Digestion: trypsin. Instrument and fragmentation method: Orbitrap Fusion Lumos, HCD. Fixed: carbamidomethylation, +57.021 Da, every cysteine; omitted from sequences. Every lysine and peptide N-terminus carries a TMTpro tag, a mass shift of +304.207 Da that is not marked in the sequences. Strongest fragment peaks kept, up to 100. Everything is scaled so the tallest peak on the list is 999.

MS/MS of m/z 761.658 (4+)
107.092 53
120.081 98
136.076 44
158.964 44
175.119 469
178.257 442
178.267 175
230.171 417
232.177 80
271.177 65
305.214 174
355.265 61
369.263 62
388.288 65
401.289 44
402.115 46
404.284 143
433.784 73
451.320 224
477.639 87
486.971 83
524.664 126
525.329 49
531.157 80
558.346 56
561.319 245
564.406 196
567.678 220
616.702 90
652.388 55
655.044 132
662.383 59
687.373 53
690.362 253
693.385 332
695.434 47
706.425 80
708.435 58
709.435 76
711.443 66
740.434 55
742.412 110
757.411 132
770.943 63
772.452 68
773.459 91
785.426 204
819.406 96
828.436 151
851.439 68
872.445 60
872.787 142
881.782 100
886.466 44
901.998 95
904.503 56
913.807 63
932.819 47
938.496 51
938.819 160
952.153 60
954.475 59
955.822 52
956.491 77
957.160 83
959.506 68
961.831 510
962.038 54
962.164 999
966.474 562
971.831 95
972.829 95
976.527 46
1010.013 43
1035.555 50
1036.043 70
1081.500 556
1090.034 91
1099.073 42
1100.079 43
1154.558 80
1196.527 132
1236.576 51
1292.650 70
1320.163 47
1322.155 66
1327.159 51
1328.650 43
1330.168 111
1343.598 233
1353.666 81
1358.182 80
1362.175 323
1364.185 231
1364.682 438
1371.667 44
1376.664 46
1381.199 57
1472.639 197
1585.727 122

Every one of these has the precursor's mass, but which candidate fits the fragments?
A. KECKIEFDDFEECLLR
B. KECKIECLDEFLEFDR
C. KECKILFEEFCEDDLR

A fits best.

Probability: 99%
Fragment matches: [(120.081, "immonium F"), (175.119, "y1"), (271.177, "y2-NH3"), (305.214, "cleaved tag"), (369.263, "b1++"), (401.289, "y3"), (433.784, "b2++"), (486.971, "b4+++"), (524.664, "b5+++"), (561.319, "y4"), (567.678, "b6+++"), (616.702, "b7+++"), (655.044, "b8+++"), (690.362, "y5"), (693.385, "b9+++"), (706.425, "internal CKI"), (742.412, "b10+++"), (785.426, "b11+++"), (819.406, "y6"), (828.436, "b12+++"), (881.782, "b13+++"), (966.474, "y7"), (1081.500, "y8"), (1196.527, "y9"), (1343.598, "y10"), (1472.639, "y11"), (1585.727, "y12")]